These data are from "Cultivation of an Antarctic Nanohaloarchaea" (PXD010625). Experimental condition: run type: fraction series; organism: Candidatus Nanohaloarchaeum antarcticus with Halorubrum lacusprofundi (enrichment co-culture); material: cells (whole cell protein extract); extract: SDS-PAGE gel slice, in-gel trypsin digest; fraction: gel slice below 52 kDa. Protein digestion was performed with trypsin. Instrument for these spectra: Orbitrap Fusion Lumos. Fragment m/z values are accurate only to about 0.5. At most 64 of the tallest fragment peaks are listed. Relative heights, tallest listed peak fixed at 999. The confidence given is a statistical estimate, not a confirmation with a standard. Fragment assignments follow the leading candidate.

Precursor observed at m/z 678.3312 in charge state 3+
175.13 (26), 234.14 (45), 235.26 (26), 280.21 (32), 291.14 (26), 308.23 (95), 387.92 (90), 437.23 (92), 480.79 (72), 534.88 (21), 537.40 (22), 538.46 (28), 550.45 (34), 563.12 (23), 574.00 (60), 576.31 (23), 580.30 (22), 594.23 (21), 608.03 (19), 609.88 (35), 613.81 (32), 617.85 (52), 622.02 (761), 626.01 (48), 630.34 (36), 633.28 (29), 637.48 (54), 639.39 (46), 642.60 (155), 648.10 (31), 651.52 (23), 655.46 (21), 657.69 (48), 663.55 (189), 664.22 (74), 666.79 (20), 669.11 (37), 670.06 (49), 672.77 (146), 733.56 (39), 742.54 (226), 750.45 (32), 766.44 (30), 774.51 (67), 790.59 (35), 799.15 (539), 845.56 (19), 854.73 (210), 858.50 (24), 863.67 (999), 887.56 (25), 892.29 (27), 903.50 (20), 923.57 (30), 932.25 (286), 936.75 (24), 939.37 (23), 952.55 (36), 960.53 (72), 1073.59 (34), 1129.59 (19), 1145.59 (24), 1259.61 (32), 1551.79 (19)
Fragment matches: 175.13 -> y(1) +R, 774.51 -> y(7), 387.92 -> y(7)^2, 960.53 -> y(9) +AD, 480.79 -> y(9)^2, 538.46 -> y(10)^2 +D, 574.00 -> y(11)^2 +A, 642.60 -> y(12)^2 +H, 742.54 -> y(14)^2 +EA, 799.15 -> y(15)^2 +L, 863.67 -> y(16)^2 +E, 932.25 -> y(17)^2 +H, 622.02 -> y(17)^3, 308.23 -> b(2) +(cam)-LH, 437.23 -> b(3) +E, 550.45 -> b(4) +L, 750.45 -> b(6) +EA, 887.56 -> b(7) +H, 1073.59 -> b(9) +AD, 537.40 -> b(9)^2, 1259.61 -> b(11) +AD, 630.34 -> b(11)^2, 655.46 -> y(6)-H2O, 854.73 -> y(16)-H2O^2, 280.21 -> a(2), 672.77 -> parent-H2O^3
Peptide: (cam)-LHELEAHADADTAAEARR [0.45] or LH(cam)ELEAHADADTAAEARR [0.40]
The peaks do not settle the modification site.
Precursor neutral mass: 2031.972 Da